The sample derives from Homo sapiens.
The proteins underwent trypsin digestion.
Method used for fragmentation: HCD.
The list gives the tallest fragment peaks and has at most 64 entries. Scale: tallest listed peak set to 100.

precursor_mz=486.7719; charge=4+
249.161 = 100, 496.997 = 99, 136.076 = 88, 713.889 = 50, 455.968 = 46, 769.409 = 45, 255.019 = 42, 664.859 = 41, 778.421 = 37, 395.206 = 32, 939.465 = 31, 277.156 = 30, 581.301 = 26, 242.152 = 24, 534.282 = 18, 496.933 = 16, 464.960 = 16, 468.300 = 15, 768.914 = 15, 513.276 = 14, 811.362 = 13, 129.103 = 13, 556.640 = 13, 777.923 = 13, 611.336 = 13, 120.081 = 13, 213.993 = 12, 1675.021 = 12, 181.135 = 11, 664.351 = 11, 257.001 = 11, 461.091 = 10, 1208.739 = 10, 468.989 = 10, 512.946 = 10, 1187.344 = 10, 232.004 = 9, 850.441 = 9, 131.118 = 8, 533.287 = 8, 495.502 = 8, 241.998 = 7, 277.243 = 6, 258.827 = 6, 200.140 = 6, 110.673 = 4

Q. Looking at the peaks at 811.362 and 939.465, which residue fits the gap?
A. Measured gap 128.103 versus residue mass 128.095: a match to lysine (K).

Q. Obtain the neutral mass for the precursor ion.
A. That works out to 1943.058 Da: (m/z − 1.00728) × 4.

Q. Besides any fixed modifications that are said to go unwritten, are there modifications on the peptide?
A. No.

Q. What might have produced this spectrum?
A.
- LYIQVFLKKDDSVGYR [0.99]

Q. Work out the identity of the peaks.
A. 249.161 = a2, 136.076 = immonium Y, 713.889 = y12^2+, 769.409 = y13-17^2+, 395.206 = y3, 939.465 = y8, 277.156 = b2, 581.301 = y5, 242.152 = IQ internal, 534.282 = y9^2+, 768.914 = y13-18^2+, 811.362 = y7, 556.640 = y14^3+, 777.923 = y13^2+, 120.081 = immonium F, 664.351 = y11^2+

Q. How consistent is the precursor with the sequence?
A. theoretical_mz=486.7702; error=+3.5 ppm.

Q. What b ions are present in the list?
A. b2.

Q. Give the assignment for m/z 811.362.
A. The identity of the m/z 811.362 peak is y7: the last 7 residues (DDSVGYR), charge 1+.